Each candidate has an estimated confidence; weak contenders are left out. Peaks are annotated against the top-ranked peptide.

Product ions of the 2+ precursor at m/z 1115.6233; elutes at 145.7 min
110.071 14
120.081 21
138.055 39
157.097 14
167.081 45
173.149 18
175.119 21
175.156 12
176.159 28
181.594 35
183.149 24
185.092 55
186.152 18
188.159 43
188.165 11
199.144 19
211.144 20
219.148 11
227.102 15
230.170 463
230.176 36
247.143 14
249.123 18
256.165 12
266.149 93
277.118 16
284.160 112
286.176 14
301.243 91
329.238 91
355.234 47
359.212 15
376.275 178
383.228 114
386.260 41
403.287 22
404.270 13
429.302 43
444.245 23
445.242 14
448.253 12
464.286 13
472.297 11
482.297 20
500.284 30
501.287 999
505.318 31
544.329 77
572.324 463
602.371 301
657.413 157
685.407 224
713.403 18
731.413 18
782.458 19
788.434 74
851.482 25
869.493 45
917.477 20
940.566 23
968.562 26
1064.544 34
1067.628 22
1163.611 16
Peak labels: y1 +K(+229.16) 376.275, y2 +E 505.318, y3 +P 602.371, y4 +E 731.413, y5 +G 788.434, y6 +E 917.477, y7 +F 1064.544, y8 +V 1163.611, b1 +(+229.16)-V 329.238, b2 +G 386.260, b3 +D 501.287, b4 +A 572.324, b5 +I 685.407, b6 +P 782.458, b7 +S 869.493, b8 +V 968.562, b9 +V 1067.628, y4-H2O 713.403, b7-H2O 851.482, a1 301.243, a4 544.329, a5 657.413, a8 940.566, int PS-CO 157.097, int PS-H2O 167.081, int IP-CO 183.149, int PS 185.092, int VV 199.144, int IP 211.144, int VF-CO 219.148, int EP 227.102, int VF 247.143, int FE-CO 249.123, int PSV-H2O 266.149, int FE 277.118, int PSV 284.160, int SVV 286.176, int PSVV 383.228, int PSVVV 482.297, imm F 120.081, tag ion 230.170
Assignment: (+229.16)-VGDAIPSVVVFEGEPEK(+229.16)
Match confidence: 0.99
Modifications: a TMT 6/10/11-plex tag on the N-terminus and a TMT 6/10/11-plex tag on K17 | Calculated mass: 2229.2298 Da | Matched intensity: 89% | Residues whose order the peaks leave open: none

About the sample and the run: Species: Sus scrofa domesticus. Enzymatic digestion was performed using trypsin. Instrument = Orbitrap Fusion Lumos; fragmentation = HCD.